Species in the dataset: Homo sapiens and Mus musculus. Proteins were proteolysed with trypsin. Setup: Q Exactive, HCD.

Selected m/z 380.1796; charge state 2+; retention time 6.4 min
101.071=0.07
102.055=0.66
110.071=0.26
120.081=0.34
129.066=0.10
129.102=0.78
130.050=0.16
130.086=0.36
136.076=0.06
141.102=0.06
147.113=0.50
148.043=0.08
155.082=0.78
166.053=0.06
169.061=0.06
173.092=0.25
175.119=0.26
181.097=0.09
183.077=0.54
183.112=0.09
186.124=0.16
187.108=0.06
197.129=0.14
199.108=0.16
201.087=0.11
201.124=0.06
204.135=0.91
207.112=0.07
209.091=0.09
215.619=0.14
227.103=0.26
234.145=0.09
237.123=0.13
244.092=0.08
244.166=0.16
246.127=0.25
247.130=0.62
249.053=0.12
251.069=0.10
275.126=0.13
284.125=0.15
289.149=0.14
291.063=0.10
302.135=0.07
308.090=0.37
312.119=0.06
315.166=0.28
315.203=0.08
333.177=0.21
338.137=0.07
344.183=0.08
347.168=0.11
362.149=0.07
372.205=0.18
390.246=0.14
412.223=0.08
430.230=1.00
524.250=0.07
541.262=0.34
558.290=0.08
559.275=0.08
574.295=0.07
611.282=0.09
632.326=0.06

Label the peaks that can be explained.
y1 +K 147.113
y2 +G 204.135
y3 +E 333.177
y4 +P 430.230
y4²⁺ 215.619
y5 +E 559.275
b2 +EA 201.087
y1-H2O 129.102
y1-NH3 130.086
y2-H2O 186.124
y2-NH3 187.108
y3-H2O 315.166
y4-H2O 412.223
y5-H2O 541.262
b2-H2O 183.077
b3-H2O 312.119
a1 102.055
a2 173.092
a3 302.135
int. EP-CO 199.108
int. EP-H2O 209.091
int. EP 227.103
int. PEG 284.125

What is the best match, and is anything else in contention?
EAEPEGK, confident, 98%

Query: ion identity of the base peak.
m/z 430.230 is assigned as y4, that is, the last 4 residues (PEGK), charge 1+.

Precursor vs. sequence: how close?
Compared with the calculated m/z (380.1796), the error amounts to 0.0 ppm.

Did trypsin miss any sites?
There are none.